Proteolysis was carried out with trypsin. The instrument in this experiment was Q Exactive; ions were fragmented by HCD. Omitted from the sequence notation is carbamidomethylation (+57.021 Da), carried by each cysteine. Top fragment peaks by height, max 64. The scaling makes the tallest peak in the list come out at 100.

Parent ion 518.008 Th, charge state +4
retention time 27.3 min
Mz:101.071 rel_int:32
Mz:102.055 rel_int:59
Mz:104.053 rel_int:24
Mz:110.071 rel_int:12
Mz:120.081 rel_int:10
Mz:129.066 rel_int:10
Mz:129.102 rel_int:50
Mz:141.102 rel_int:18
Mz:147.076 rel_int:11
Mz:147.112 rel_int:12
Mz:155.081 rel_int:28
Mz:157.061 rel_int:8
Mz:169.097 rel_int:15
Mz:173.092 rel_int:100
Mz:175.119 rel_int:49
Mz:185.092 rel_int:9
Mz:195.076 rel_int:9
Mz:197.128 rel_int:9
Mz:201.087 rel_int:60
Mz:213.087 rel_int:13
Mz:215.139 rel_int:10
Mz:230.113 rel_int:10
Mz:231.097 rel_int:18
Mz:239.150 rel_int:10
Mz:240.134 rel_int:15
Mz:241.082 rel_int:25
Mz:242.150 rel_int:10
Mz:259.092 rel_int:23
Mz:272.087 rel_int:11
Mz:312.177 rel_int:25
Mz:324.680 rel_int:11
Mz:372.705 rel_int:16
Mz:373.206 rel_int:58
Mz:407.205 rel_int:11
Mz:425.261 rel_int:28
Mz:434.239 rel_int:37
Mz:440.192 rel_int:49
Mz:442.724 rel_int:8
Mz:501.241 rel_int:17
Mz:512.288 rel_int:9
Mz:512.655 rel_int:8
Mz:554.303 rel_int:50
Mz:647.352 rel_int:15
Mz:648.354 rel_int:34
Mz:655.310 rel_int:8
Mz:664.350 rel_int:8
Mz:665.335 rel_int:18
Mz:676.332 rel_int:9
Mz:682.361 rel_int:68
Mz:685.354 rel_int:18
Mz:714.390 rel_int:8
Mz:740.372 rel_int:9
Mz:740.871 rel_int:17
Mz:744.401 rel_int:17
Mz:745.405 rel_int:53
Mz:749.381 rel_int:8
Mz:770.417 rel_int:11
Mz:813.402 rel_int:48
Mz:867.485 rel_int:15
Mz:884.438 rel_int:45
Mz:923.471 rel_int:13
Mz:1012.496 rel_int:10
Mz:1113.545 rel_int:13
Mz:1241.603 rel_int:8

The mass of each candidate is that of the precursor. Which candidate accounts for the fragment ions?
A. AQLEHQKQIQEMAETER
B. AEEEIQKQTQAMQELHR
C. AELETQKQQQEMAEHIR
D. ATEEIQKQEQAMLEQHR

It's B: AEEEIQKQTQAMQELHR. Series b and y, matched ions: 1 for A, 15 for B, 4 for C and 9 for D.

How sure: confident, 99%
What each peak is: 173.09 a2, 682.36 y5, 201.09 b2, 102.06 immonium E, 554.30 y4, 175.12 y1, 813.40 y6, 884.44 y7, 101.07 immonium Q, 425.26 y3, 312.18 y2, 241.08 internal EE-H2O, 104.05 immonium M, 259.09 internal EE, 665.34 y5-NH3, 231.10 internal EE-CO, 685.35 y11²⁺, 740.87 y12-NH3²⁺, 1113.55 y9, 110.07 immonium H, 407.21 y6²⁺, 230.11 internal QT, 242.15 internal IQ, 1012.50 y8, 740.37 y12-H2O²⁺, 1241.60 y10, 442.72 y7²⁺, 749.38 y12²⁺, 664.35 y5-H2O